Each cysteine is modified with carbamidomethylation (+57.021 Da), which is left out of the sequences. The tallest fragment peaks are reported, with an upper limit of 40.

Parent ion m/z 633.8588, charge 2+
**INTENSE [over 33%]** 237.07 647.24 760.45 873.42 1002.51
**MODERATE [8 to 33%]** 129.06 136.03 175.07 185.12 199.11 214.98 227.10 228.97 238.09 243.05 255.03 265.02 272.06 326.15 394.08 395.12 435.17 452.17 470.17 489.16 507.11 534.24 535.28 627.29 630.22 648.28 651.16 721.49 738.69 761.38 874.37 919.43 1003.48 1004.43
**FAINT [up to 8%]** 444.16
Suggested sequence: TYELIIVYPR (very strong, 99%)
Backbone bonds with an ion: 8 of 9; From protein: Uncharacterized protein (Tery_2479, Q111Y6); Residues: 149-158; Organism: Trichodesmium erythraeum
Annotation: 136.03 = imm(Y), 175.07 = y1, 237.07 = a2, 255.03 = y2-NH3, 265.02 = b2, 272.06 = y2, 394.08 = b3, 435.17 = y3, 489.16 = b4-H2O, 507.11 = b4, 534.24 = y4, 535.28 = y4 13C, 647.24 = y5, 648.28 = y5 13C, 760.45 = y6, 761.38 = y6 13C, 873.42 = y7, 874.37 = y7 13C, 1002.51 = y8, 1003.48 = y8 13C

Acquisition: Species: Trichodesmium erythraeum IMS101. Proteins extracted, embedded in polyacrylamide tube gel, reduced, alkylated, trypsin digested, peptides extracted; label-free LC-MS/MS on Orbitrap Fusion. Experimental condition: strain: IMS101. Protein cleavage by trypsin. Mass spectrometer: Orbitrap Fusion. Fragment tolerance: 0.5 m/z.